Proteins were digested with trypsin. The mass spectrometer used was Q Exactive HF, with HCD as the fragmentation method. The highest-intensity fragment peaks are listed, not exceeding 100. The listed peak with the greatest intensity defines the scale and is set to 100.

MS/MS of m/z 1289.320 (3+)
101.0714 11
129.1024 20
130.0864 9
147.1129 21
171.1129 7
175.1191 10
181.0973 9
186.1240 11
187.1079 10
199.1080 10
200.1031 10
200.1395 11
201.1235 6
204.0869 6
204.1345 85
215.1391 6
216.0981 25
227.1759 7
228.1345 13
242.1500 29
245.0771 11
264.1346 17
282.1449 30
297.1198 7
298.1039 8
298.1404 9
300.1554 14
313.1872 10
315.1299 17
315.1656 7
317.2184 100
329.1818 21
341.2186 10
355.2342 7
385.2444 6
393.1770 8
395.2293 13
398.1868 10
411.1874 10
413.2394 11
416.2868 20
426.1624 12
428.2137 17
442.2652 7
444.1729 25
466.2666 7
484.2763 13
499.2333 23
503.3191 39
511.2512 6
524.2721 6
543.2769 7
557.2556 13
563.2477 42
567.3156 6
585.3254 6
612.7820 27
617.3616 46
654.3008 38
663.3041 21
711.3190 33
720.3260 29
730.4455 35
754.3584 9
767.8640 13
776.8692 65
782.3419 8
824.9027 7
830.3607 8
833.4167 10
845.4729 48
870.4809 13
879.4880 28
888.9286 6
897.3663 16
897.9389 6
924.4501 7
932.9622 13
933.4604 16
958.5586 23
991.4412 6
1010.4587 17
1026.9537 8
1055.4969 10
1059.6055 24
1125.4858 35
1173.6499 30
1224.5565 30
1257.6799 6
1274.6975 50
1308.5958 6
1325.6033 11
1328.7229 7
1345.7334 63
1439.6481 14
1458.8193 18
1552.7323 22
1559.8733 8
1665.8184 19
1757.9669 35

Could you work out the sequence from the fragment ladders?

The neutral mass calculated from the precursor m/z 1289.320 and charge 3+ is 3864.938 Da.

In the y series, reading runs from the C-terminus and begins at water plus a proton (19.018):
y1 147.1129: +128.0951 = K
y2 204.1345: +57.0216 = G
y3 317.2184: +113.0839 = L/I
y4 416.2868: +99.0684 = V
y5 503.3191: +87.0323 = S
y6 617.3616: +114.0425 = N
y7 730.4455: +113.0839 = L/I
y8 845.4729: +115.0274 = D
y9 958.5586: +113.0857 = L/I
y10 1059.6055: +101.0469 = T
y11 1173.6499: +114.0444 = N
y12 1274.6975: +101.0476 = T
y13 1345.7334: +71.0359 = A
y14 1458.8193: +113.0859 = L/I
y15 1559.8733: +101.0540 = T
y17 1757.9669: +198.0936 = possibly P + T (order not shown)
How far from the last y ion to MH+? 2107.98 = a gap, not read here

With a proton (1.007) as the starting point, the b ladder from the N-terminus reads:
b(n) 398.1868: +397.1795 = a gap, not read here
b(n) 499.2333: +101.0465 = T
b(n) 711.3190: +212.0857 = possibly D + P (order not shown)
b(n) 1010.4587: +299.1397 = a gap, not read here
b(n) 1125.4858: +115.0271 = D
b(n) 1224.5565: +99.0707 = V
b(n) 1325.6033: +101.0468 = T
b(n) 1439.6481: +114.0448 = N
b(n) 1552.7323: +113.0842 = L/I
b(n) 1665.8184: +113.0861 = L/I

Between the cleavages of b 1665.8184 and y 1757.9669, by the precursor mass: 443.17 = a gap, not read here

Partial sequence: (397.1795 Da)T(212.0857 Da)(299.1397 Da)DVTNLL(443.17 Da)(198.0936 Da)TLATNTLDLNSVLGK. Each L may be isoleucine.

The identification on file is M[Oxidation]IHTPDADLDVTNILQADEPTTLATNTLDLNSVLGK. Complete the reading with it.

397.1795 Da is M[Oxidation]IH, whose residues add up to 397.178.
212.0857 Da is PD, whose residues add up to 212.080.
299.1397 Da is ADL, whose residues add up to 299.148.
443.17 Da is QADE, whose residues add up to 443.165.
198.0936 Da is PT, whose residues add up to 198.100.
Whole peptide: calculated 3864.930 Da, measured 3864.938.

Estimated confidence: 99%
Interpreted peaks:
101.0714 immonium Q
129.1024 y(1)-H2O
130.0864 y(1)-NH3
147.1129 y(1)
171.1129 internal LG
181.0973 internal TP-H2O
186.1240 y(2)-H2O
187.1079 y(2)-NH3
199.1080 internal TP
200.1031 internal QA
200.1395 internal NI-CO
201.1235 internal VT
204.1345 y(2)
215.1391 internal TL
216.0981 internal TN
227.1759 internal IL
228.1345 internal NI
242.1500 internal LQ
245.0771 internal DE
300.1554 internal ADL
313.1872 internal LQA
315.1299 internal QAD
315.1656 internal VTN
317.2184 y(3)
329.1818 internal TNI
341.2186 internal NIL
355.2342 internal ILQ
398.1868 b(3)
413.2394 internal PTTL
416.2868 y(4)
428.2137 internal LQAD
442.2652 internal TNIL
444.1729 internal QADE
484.2763 internal PTTLA
499.2333 b(4)
503.3191 y(5)
563.2477 b(10)^2
585.3254 internal PTTLAT
612.7820 b(11)^2
617.3616 y(6)
654.3008 b(12)-H2O^2
663.3041 b(12)^2
711.3190 b(6)
720.3260 b(13)^2
730.4455 y(7)
767.8640 b(14)-H2O^2
776.8692 b(14)^2
824.9027 b(15)-NH3^2
833.4167 b(15)^2
845.4729 y(8)
870.4809 y(17)-H2O^2
879.4880 y(17)^2
888.9286 b(16)-NH3^2
924.4501 b(17)-NH3^2
932.9622 b(17)^2
933.4604 b(17)^2 13C
958.5586 y(9)
1010.4587 b(9)
1059.6055 y(10)
1125.4858 b(10)
1173.6499 y(11)
1224.5565 b(11)
1257.6799 y(12)-NH3
1274.6975 y(12)
1325.6033 b(12)
1345.7334 y(13)
1439.6481 b(13)
1458.8193 y(14)
1552.7323 b(14)
1559.8733 y(15)
1665.8184 b(15)
1757.9669 y(17)